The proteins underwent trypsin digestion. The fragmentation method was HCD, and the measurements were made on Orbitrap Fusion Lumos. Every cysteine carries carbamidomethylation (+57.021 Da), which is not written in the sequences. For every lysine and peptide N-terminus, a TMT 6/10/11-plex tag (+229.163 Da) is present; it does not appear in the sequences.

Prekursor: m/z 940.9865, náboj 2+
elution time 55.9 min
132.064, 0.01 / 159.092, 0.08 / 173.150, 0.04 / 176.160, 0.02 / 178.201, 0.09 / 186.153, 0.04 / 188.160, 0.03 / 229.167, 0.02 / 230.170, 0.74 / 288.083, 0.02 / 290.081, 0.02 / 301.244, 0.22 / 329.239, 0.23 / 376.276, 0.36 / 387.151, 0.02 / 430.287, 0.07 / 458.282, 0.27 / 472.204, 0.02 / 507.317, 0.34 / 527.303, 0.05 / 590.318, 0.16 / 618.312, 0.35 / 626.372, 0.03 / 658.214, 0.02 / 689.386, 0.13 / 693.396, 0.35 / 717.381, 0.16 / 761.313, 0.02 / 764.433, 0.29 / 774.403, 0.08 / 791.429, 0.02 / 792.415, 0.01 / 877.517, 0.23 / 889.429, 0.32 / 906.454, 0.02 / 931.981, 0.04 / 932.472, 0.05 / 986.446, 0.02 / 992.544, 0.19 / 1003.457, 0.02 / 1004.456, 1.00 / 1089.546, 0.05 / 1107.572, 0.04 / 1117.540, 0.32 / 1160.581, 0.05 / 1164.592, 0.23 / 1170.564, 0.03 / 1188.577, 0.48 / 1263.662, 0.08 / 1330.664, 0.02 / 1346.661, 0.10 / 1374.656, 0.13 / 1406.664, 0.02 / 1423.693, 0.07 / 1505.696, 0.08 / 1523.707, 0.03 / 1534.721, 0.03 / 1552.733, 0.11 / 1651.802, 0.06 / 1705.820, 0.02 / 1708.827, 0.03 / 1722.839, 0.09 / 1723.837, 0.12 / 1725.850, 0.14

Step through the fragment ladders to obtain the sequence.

From precursor m/z 940.9865 and charge 2+, the neutral mass comes to 1879.958 Da.

We read the y series from the C-terminus, starting from water plus a proton (19.018):
y1 376.276: +357.258 = K(+229.16)
y2 507.317: +131.041 = M
y3 693.396: +186.079 = W
y4 764.433: +71.037 = A
y5 877.517: +113.084 = L/I
y6 992.544: +115.027 = D
y7 1107.572: +115.028 = D
y8 1164.592: +57.020 = G
y9 1263.662: +99.070 = V
y10 1423.693: +160.031 = C(+57.02)
y11 1552.733: +129.040 = E
What is left from the last y ion to MH+: 328.23 = V with the terminal +229.16

b ladder from the N-terminus, baseline proton = 1.007:
b1 329.239: +328.232 = V with the terminal +229.16
b2 458.282: +129.043 = E
b3 618.312: +160.030 = C(+57.02)
b4 717.381: +99.069 = V
b5 774.403: +57.022 = G
b6 889.429: +115.026 = D
b7 1004.456: +115.027 = D
b8 1117.540: +113.084 = L/I
b9 1188.577: +71.037 = A
b10 1374.656: +186.079 = W
b11 1505.696: +131.040 = M
Difference between MH+ less water and the last b ion: 357.26 = K(+229.16)

Assigned peptide VECVGDDIAWMK, theoretical mass 1879.958 Da. Telling L from I takes more than these masses.

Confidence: 0.99
Annotated peaks:
159.092 → immonium W
230.170 → tag ion
288.083 → internal GDD
290.081 → internal EC
301.244 → a1
329.239 → b1
376.276 → y1
387.151 → internal VGDD
430.287 → a2
458.282 → b2
507.317 → y2
590.318 → a3
618.312 → b3
689.386 → a4
693.396 → y3
717.381 → b4
764.433 → y4
774.403 → b5
877.517 → y5
889.429 → b6
931.981 → parent-H2O²⁺
932.472 → parent-NH3²⁺
986.446 → b7-H2O
992.544 → y6
1004.456 → b7
1089.546 → a8
1107.572 → y7
1117.540 → b8
1160.581 → a9
1164.592 → y8
1170.564 → b9-H2O
1188.577 → b9
1263.662 → y9
1346.661 → a10
1374.656 → b10
1406.664 → y10-NH3
1423.693 → y10
1505.696 → b11
1534.721 → y11-H2O
1552.733 → y11